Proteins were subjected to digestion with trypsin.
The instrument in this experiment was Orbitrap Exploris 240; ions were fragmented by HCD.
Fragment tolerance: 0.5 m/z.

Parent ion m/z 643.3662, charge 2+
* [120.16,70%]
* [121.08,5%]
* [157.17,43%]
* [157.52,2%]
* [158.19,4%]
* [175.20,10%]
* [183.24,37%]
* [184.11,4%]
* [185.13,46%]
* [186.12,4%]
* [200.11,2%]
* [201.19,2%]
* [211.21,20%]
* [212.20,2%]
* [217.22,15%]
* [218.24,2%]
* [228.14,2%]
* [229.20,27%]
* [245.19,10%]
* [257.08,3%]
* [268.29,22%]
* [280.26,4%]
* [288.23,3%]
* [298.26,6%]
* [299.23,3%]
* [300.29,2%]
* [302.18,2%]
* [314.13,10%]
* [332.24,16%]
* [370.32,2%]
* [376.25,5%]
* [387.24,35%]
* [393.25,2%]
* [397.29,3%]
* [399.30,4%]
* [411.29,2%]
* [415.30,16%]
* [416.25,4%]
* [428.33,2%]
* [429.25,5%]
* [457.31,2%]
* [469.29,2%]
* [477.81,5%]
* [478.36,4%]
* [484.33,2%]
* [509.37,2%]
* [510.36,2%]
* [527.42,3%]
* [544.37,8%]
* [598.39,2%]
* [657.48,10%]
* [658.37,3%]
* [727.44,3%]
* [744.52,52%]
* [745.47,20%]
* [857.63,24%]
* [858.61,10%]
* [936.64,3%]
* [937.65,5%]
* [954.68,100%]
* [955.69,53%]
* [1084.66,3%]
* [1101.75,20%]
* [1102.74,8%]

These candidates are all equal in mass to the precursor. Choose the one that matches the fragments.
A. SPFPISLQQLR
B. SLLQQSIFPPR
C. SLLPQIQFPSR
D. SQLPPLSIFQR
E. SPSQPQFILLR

Pick A, SPFPISLQQLR. Matching the b and y ions to the spectrum gives 13 for A, 4 for B, 4 for C, 1 for D and 4 for E.

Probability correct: 0.99
Peak annotations: 120.16: Imm-F | 157.17: a2+ | 175.20: y1+ | 185.13: b2+ | 288.23: y2+ | 314.13: b3-H2O+ | 332.24: b3+ | 399.30: y3-NH3+ | 411.29: b4-H2O+ | 429.25: b4+ | 527.42: y4-NH3+ | 544.37: y4+ | 657.48: y5+ | 658.37: y5+ iso1 | 727.44: y6-NH3+ | 744.52: y6+ | 745.47: y6+ iso1 | 857.63: y7+ | 858.61: y7+ iso1 | 936.64: y8-H2O+ | 937.65: y8-NH3+ | 954.68: y8+ | 955.69: y8+ iso1 | 1084.66: y9-NH3+ | 1101.75: y9+ | 1102.74: y9+ iso1